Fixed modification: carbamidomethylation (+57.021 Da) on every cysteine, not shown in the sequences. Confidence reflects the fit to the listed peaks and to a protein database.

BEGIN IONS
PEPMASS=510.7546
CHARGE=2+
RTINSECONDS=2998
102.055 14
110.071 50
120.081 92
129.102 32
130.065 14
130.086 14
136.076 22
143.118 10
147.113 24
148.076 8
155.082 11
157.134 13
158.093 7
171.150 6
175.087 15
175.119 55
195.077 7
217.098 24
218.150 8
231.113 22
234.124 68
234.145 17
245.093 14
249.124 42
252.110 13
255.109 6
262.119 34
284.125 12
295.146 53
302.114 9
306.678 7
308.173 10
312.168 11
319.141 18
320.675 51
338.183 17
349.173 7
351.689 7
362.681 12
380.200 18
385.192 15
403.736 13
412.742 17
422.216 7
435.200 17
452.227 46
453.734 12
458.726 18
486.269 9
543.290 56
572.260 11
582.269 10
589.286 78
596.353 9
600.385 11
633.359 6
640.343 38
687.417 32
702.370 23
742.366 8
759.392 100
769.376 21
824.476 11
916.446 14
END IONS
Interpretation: NFGLHNYR [0.99]
Modified residues: none
Molecular formula: C46H65N15O12
Precursor error: +0.9 ppm
Backbone bonds with an ion: 7 of 7
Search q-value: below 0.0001
Measured neutral mass: 1019.495 Da
Order not fixed by the main ion series: none
Ions assigned: 110.071 is imm. H | 120.081 is imm. F | 136.076 is imm. Y | 158.093 is y1-17 | 175.119 is y1 | 234.124 is a2 | 245.093 is b2-17 | 252.110 is internal HN | 262.119 is b2 | 295.146 is y4(2+) | 302.114 is b3-17 | 308.173 is internal GLH | 319.141 is b3 | 338.183 is y2 | 351.689 is y5(2+) | 380.200 is y6(2+) | 422.216 is internal GLHN | 435.200 is y3-17 | 452.227 is y3 | 453.734 is y7(2+) | 572.260 is y4-17 | 589.286 is y4 | 702.370 is y5 | 742.366 is y6-17 | 759.392 is y6

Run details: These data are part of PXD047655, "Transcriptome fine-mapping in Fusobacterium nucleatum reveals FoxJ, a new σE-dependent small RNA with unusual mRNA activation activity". In terms of species, the sample is from Fusobacterium nucleatum subsp. nucleatum ATCC 23726. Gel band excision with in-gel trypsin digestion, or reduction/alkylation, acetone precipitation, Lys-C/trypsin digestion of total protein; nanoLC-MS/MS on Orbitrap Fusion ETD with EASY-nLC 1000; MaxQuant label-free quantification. The digesting enzyme was trypsin. The peptide ions were fragmented by HCD; the mass spectrometer was Orbitrap Fusion.